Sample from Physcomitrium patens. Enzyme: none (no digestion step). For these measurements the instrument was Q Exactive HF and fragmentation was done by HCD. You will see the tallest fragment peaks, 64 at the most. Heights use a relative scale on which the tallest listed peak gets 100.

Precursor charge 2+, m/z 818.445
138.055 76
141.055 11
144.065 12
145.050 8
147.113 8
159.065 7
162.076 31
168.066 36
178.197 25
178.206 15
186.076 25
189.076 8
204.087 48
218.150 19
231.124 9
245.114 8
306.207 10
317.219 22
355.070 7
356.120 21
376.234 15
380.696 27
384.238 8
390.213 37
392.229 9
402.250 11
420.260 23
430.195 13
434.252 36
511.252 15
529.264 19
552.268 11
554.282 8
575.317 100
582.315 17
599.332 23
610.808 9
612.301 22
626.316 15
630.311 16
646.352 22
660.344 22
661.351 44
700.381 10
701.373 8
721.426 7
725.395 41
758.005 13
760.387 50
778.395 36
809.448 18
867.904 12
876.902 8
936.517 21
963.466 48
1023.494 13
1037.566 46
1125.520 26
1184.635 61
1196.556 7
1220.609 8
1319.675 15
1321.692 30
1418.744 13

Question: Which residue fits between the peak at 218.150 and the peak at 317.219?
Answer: Observed difference: 99.069. Matching residue: valine (V). Residue mass: 99.068.

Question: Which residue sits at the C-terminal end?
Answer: Lysine (K).

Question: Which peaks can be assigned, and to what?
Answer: y1 = 147.113; y2 = 218.150; y3 = 317.219; b4-H2O = 434.252; b5 = 599.332; b12 2+ = 610.808; b13 2+ = 660.344; y13 2+ = 661.351; b6 = 700.381; y7 = 721.426; y14 2+ = 725.395; precursor-H2O 2+ = 809.448; y10 = 936.517; y11 = 1037.566; y12 = 1184.635; b12 = 1220.609; b13 = 1319.675; y13 = 1321.692; b14 = 1418.744

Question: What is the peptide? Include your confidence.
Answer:
- SVKHFTGASSAFVVAK: near certain

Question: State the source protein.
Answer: Neutral ceramidase (LOC112281329, A0A2K1KMZ5), residues 777 to 792.